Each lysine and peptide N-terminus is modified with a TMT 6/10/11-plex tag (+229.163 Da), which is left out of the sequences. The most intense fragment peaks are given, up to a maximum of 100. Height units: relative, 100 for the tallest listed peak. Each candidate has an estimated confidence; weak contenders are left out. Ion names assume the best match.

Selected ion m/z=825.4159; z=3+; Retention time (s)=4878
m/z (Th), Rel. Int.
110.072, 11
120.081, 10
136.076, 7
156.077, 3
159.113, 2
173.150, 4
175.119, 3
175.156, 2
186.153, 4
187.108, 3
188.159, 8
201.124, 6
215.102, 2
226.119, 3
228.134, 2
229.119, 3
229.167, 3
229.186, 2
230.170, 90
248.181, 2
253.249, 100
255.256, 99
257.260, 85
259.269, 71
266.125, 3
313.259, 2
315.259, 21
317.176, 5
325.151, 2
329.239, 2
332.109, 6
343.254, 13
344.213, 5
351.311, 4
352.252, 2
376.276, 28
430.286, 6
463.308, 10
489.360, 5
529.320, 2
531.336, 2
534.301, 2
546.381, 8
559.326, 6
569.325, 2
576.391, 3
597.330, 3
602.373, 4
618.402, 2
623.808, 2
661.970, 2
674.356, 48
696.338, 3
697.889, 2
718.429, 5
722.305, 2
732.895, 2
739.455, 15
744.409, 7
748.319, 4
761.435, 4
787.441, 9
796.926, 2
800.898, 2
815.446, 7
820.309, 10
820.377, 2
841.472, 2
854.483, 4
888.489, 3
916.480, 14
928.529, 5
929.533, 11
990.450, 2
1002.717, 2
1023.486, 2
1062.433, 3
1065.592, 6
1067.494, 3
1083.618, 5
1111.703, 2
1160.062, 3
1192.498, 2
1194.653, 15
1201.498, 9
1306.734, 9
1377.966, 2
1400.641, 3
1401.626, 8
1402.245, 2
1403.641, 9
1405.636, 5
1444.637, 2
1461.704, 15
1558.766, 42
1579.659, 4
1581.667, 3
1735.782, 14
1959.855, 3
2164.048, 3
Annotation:
136.076: immonium Y
230.170: whole tag
315.259: a1
332.109: internal SED
343.254: b1
376.276: y1
430.286: b2
463.308: y2
531.336: a3
559.326: b3
576.391: y3
674.356: b4
739.455: y4
787.441: b5
888.489: a6
916.480: b6
1461.704: y10
1558.766: y11
1735.782: b13
Candidate peptides:
- ISEDIEPPNGWMDYLSK with a sodium ion in place of a proton (+21.982 Da) (unlocalised) [90%]
Neutral mass: 2473.226 Da

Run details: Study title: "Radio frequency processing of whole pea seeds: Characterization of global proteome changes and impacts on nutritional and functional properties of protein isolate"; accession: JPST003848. Organism(s): Lathyrus oleraceus subsp. oleraceus. Experimental condition: material: seed protein isolate. Peptides were generated by digestion with trypsin. Instrument | Q Exactive.